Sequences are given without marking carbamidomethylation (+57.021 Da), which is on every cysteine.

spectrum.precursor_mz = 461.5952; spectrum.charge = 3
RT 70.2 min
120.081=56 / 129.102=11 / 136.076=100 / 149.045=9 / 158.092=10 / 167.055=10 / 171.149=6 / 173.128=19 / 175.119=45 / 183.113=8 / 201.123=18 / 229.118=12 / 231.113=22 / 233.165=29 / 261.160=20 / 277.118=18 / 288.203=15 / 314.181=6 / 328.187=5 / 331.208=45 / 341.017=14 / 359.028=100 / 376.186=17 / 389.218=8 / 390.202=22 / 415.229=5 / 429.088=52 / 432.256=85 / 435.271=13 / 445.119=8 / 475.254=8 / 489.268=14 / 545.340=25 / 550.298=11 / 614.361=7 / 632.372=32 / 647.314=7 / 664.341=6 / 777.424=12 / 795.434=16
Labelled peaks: y1 +R at 175.119; y3 +GV at 331.208; y4 +T at 432.256; y5 +L at 545.340; y6 +S at 632.372; y7 +Y at 795.434; b2 +IF at 261.160; b3 +Q[Deamidated] at 390.202; b4 +V at 489.268; y1-NH3 at 158.092; y3-NH3 at 314.181; y4-NH3 at 415.229; y6-H2O at 614.361; y7-H2O at 777.424; y7-H2O++ at 389.218; a2 at 233.165; int. SL-CO at 173.128; int. SL-H2O at 183.113; int. SL at 201.123; int. Q[Deamidated]V at 229.118; int. FQ[Deamidated] at 277.118; int. Q[Deamidated]VV at 328.187; int. FQ[Deamidated]V at 376.186; int. FQ[Deamidated]VV at 475.254; Imm-F at 120.081; Imm-Y at 136.076
Best match: IFQ[Deamidated]VVYSLTGVR 98%
PTMs: deamidation on Q3; Elemental formula: C65H103N15O18; Theoretical neutral mass: 1381.7606 Da; Precursor mass error: +2.3 ppm; Share of listed intensity explained: 69%; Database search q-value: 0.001; Observed mass: 1381.764 Da; Order taken from the database: I1-F2, G10-V11

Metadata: The analysed material came from Capra hircus. Experimental condition: material: rumen fluid. Protease for the digest: trypsin. The instrument was Q Exactive HF.